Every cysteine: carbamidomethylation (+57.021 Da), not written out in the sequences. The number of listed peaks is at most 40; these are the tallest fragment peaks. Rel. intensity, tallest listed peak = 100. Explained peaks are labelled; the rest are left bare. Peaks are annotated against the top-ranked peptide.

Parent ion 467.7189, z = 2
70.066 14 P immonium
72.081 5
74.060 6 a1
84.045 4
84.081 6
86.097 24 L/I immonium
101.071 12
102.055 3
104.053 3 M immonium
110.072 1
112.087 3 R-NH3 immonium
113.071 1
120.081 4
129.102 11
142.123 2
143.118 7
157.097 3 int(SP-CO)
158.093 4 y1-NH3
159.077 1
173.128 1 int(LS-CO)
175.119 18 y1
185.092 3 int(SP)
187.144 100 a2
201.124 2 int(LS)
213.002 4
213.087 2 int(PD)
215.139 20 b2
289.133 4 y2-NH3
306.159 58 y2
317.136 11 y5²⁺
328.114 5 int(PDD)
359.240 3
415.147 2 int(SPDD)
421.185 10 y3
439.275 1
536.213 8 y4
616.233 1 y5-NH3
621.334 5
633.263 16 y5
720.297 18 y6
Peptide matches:
1) TLSPDDMR (confidence 0.99)
Mods: none | Theoretical neutral mass: 933.4226 Da | Measured neutral mass: 933.423 Da

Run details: The sample was sourced from Hyphomicrobium sp. MC8b. Experimental condition: strain: MC8b; material: cells; medium: mineral minimal medium; time: exponential phase; genome: PRJEB40967. Proteolysis was carried out with trypsin. The data come from Q Exactive HF.